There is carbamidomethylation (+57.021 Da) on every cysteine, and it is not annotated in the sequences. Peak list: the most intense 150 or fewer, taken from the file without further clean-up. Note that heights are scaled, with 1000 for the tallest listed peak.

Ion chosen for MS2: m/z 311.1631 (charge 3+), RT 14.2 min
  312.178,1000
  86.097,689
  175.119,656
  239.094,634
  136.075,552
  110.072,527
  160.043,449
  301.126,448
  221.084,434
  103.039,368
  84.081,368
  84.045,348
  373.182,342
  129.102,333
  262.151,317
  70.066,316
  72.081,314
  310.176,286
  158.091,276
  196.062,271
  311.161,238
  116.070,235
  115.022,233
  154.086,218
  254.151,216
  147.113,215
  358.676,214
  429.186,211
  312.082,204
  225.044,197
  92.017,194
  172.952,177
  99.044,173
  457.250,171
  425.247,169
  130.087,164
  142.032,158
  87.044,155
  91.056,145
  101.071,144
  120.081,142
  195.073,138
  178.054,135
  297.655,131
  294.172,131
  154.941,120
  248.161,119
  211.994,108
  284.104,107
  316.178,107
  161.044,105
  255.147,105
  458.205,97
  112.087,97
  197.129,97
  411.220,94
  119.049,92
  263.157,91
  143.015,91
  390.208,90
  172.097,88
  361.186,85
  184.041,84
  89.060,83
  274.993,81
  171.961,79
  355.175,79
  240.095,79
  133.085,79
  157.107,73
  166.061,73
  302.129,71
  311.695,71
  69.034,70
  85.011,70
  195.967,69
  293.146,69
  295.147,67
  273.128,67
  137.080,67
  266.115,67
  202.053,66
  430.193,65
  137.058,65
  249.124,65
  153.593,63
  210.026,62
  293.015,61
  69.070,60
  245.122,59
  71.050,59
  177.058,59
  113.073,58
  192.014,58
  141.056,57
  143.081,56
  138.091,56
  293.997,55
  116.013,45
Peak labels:
84.045,Imm-Q-NH3
86.097,Imm-L/I
101.071,Imm-Q
110.072,Imm-H
112.087,Imm-R-NH3
136.075,Imm-Y
137.080,Imm-Y M+1
157.107,y1-H2O
158.091,y1-NH3
175.119,y1
245.122,y2-NH3
262.151,y2
263.157,y2 M+1
273.128,a2
301.126,b2
302.129,b2 M+1
311.161,precursor³⁺
316.178,y5²⁺
373.182,y3-NH3
390.208,y3
429.186,b3
430.193,b3 M+1
Top hit: YHQLQSR (fairly high)
Modified residues: none | Chemical formula: C40H62N14O12 | Precursor mass error: +0.3 ppm | Bond coverage: 5 of 6 | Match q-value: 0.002 | Protein: SLIT-ROBO Rho GTPase-activating protein 3 (Srgap3, Q812A2) | Protein positions: 359-365 | Species: Mus musculus | Order not shown by the fragments: Y1-H2

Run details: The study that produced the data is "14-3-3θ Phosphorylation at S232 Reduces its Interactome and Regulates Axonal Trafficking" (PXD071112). Sample: Mus musculus. The sample was digested using trypsin. Fragment spectra were generated by HCD and measured on LTQ Orbitrap Velos.